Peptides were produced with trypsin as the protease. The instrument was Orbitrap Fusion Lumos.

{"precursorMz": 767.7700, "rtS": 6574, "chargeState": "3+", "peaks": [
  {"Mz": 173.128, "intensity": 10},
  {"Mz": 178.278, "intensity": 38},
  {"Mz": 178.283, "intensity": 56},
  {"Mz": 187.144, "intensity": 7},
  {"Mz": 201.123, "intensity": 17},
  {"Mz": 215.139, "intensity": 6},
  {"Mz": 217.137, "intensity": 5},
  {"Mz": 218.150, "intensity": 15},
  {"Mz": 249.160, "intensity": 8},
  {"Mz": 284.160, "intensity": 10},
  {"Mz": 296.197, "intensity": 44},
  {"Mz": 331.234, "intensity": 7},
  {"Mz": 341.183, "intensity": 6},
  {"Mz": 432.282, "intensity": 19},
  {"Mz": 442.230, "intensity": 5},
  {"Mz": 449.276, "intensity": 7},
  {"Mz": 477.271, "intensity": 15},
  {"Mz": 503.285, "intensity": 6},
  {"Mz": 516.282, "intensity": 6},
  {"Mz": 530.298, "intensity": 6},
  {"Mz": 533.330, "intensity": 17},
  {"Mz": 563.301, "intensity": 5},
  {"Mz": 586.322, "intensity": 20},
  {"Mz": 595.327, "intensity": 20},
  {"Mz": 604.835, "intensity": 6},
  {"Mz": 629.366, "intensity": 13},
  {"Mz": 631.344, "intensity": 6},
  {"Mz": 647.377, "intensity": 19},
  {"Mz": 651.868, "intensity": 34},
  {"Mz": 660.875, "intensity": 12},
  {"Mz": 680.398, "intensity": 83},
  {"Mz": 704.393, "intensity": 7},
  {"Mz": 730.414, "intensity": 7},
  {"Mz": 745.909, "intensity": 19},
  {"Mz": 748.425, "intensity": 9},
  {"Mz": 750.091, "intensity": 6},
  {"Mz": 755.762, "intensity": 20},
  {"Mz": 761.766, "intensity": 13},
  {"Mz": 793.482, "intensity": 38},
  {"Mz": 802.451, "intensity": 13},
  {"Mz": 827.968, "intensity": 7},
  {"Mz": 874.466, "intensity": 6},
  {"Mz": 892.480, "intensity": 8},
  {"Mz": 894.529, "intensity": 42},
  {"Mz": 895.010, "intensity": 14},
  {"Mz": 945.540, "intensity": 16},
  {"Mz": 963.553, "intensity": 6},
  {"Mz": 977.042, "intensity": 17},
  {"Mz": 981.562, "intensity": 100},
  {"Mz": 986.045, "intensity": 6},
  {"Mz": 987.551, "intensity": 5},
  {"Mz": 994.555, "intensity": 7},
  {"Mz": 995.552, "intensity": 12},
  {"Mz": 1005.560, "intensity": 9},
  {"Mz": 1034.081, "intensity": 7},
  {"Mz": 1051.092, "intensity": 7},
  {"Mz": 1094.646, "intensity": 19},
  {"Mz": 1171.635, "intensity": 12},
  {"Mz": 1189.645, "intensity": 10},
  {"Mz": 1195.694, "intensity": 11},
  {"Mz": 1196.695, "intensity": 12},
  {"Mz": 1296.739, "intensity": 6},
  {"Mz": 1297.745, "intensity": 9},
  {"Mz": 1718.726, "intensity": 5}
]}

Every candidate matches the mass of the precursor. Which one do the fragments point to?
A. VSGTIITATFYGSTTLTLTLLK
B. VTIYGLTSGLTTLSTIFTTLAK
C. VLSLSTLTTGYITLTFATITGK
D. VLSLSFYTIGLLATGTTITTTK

The answer is B. Tally of matched b and y ions: 1 for A, 20 for B, 0 for C and 3 for D.

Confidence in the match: very high, 99%
Peaks accounted for: a2 = 173.128, int. TI-28 = 187.144, b2 = 201.123, int. TI = 215.139, y2 = 218.150, b3-18 = 296.197, y3 = 331.234, y4 = 432.282, a4 = 449.276, b4 = 477.271, b5-18 = 516.282, y5 = 533.330, b6-18 = 629.366, b6 = 647.377, y6 = 680.398, b7-18 = 730.414, b7 = 748.425, precursor-18^3+ = 761.766, y7 = 793.482, y16^2+ = 827.968, b9-18 = 874.466, b9 = 892.480, y8 = 894.529, y9-18 = 963.553, y9 = 981.562, y19-17^2+ = 986.045, b10-18 = 987.551, y19^2+ = 994.555, b10 = 1005.560, y20^2+ = 1051.092, y10 = 1094.646, b12-18 = 1189.645, y11 = 1195.694, y11 iso1 = 1196.695, y12 = 1296.739, y12 iso1 = 1297.745